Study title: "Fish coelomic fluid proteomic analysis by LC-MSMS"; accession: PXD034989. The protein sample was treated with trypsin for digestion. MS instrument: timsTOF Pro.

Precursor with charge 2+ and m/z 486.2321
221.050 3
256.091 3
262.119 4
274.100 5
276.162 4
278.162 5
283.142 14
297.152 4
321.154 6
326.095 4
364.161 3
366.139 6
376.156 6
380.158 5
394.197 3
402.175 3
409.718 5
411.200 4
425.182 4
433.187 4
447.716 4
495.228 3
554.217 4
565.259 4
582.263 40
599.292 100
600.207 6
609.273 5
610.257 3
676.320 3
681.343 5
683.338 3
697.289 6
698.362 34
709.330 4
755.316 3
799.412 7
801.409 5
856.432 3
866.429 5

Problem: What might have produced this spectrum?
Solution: {"DGTVNFYR": "98%"}

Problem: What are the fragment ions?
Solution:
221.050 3 ?
256.091 3 b3-H2O
262.119 4 int(NF)
274.100 5 b3
276.162 4 ?
278.162 5 ?
283.142 14 ?
297.152 4 ?
321.154 6 y2-NH3
326.095 4 ?
364.161 3 ?
366.139 6 ?
376.156 6 ?
380.158 5 ?
394.197 3 ?
402.175 3 ?
409.718 5 ?
411.200 4 ?
425.182 4 int(NFY)
433.187 4 ?
447.716 4 ?
495.228 3 ?
554.217 4 ?
565.259 4 ?
582.263 40 y4-NH3
599.292 100 y4
600.207 6 ?
609.273 5 ?
610.257 3 ?
676.320 3 ?
681.343 5 y5-NH3
683.338 3 ?
697.289 6 ?
698.362 34 y5
709.330 4 ?
755.316 3 ?
799.412 7 y6
801.409 5 ?
856.432 3 y7
866.429 5 ?